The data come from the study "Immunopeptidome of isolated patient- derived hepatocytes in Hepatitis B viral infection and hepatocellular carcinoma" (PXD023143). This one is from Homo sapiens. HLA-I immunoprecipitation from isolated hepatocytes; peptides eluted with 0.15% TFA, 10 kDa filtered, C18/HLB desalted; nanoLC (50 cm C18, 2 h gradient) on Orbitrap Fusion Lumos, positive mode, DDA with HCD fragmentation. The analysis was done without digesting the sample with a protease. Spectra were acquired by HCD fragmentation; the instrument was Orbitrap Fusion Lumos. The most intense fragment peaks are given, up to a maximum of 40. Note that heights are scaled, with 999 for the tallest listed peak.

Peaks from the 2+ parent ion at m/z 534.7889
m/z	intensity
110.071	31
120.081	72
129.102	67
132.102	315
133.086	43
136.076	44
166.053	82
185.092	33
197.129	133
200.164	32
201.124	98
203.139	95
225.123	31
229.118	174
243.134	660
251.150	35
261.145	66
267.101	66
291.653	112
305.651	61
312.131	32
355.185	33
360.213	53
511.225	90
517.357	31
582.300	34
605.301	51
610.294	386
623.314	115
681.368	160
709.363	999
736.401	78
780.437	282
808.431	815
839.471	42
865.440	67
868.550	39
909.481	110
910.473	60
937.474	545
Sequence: [Gln->pyro-Glu]-QRNEVVVEL (99%)
PTMs: cyclisation to pyroglutamate on the N-terminus; Elemental formula: C46H77N13O16; Intensity explained: 78%; Backbone bonds with an ion: 5 of 8; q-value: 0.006; Observed mass: 1067.563 Da
Peaks accounted for:
  132.10 y1
  261.15 y2
  360.21 y3
  511.23 b4
  610.29 b5
  305.65 b5(2+)
  709.36 b6
  355.19 b6(2+)
  808.43 b7
  937.47 b8
  243.13 y2-H2O
  582.30 a5
  681.37 a6
  780.44 a7
  909.48 a8
  201.12 internal-EV-CO
  229.12 internal-EV